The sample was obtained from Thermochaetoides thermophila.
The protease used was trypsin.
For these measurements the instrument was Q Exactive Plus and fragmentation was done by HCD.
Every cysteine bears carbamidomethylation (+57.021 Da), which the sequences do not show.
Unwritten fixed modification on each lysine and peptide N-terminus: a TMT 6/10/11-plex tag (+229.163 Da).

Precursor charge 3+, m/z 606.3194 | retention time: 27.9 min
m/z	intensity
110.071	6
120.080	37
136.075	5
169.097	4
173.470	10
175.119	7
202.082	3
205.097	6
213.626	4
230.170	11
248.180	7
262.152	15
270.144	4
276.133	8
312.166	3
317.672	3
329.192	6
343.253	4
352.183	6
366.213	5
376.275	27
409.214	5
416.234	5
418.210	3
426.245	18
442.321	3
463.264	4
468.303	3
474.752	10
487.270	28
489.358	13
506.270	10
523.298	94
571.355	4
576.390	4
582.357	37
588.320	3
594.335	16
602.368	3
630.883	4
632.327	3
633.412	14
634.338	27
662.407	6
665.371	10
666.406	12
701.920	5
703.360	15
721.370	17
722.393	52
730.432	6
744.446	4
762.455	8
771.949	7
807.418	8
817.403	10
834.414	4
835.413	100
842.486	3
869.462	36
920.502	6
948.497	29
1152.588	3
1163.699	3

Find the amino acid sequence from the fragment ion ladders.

The 3+ precursor at m/z 606.3194 corresponds to a neutral mass of 1815.936 Da.

y ladder, read from the C-terminal end, beginning with water plus a proton (19.018):
y1 175.119: +156.101 = R
y3 329.192: +154.073 = a gap, perhaps G + P
y4 426.245: +97.053 = P
y5 523.298: +97.053 = P
y6 594.335: +71.037 = A
y7 665.371: +71.036 = A
y8 722.393: +57.022 = G
y9 869.462: +147.069 = F
Between the last y ion and the whole peptide (MH+): 947.48 = an unread stretch

Series: b; read from: N-terminus; start: a proton (1.007):
b? 416.234: +415.227 = a gap, perhaps W, or A + D, or E + G, after taking off the terminal +229.16
b? 487.270: +71.036 = A
b? 634.338: +147.068 = F
b? 721.370: +87.032 = S
b? 835.413: +114.043 = N
b? 948.497: +113.084 = L/I
b? 1152.588: +204.091 = a gap, perhaps F + G

Partial sequence: [415.227]AFSNLFGAAPP[154.073]R. Leu and Ile weigh the same, so both are written L.

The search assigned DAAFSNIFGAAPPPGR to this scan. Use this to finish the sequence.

415.227 Da is [TMT6plex]-DA, whose residues add up to 415.227.
154.073 Da is PG, whose residues add up to 154.074.
Total: 1815.947 Da calculated, 1815.936 Da from the precursor.

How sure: near certain
What each peak is: imm. F 120.08, internal AP 169.10, y1 175.12, internal SN 202.08, internal FG 205.10, y4++ 213.63, intact tag 230.17, y5++ 262.15, internal FGA 276.13, y3-NH3 312.17, y3 329.19, y4-NH3 409.21, b2 416.23, y4 426.25, b3 487.27, y5-NH3 506.27, y5 523.30, y6 594.34, b4 634.34, y7 665.37, b5-H2O 703.36, b5 721.37, y8 722.39, a6 807.42, b6-H2O 817.40, b6 835.41, y9 869.46, a7 920.50, b7 948.50, b9 1152.59